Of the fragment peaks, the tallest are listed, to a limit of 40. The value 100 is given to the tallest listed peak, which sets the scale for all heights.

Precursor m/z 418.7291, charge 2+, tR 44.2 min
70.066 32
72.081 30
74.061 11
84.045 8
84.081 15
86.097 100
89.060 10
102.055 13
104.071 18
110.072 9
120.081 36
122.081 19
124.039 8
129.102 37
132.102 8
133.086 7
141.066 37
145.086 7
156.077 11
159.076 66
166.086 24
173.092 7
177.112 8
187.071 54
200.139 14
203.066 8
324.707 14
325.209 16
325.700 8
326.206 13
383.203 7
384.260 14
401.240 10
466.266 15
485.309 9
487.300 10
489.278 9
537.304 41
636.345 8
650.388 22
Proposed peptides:
1. GEIAKATF (98%)
Molecular formula: C38H61N9O12; Theoretical neutral mass: 835.4440 Da; Precursor error: -0.4 ppm; Backbone bonds with an ion: 4 of 7; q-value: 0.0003; Observed mass: 835.444 Da
Assigned peaks: imm. T 74.061, imm. E-H2O 84.045, imm. K-NH3 84.081, imm. L/I 86.097, imm. E 102.055, imm. F 120.081, a2 159.076, y1 166.086, int(AT) 173.092, b2 187.071, int(AK) 200.139, y6++ 325.700, int(IAKA) 384.260, y4 466.266, y5 537.304, y6 650.388

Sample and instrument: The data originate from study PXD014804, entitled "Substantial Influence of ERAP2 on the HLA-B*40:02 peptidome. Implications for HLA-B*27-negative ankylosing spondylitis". Source organism: Homo sapiens. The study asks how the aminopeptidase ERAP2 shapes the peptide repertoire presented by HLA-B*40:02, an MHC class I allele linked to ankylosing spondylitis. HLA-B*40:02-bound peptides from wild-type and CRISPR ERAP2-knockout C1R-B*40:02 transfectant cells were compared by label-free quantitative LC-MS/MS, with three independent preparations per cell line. Recorded for this sample: strain: HMy2.C1R transfected with HLA-B*40:02; material: B lymphoblastoid cells; extract: HLA class I-bound peptides (W6/32 immunoaffinity, acid elution). The peptides went into the measurement without being digested by a protease. Precursors were fragmented using HCD; instrument: Q Exactive.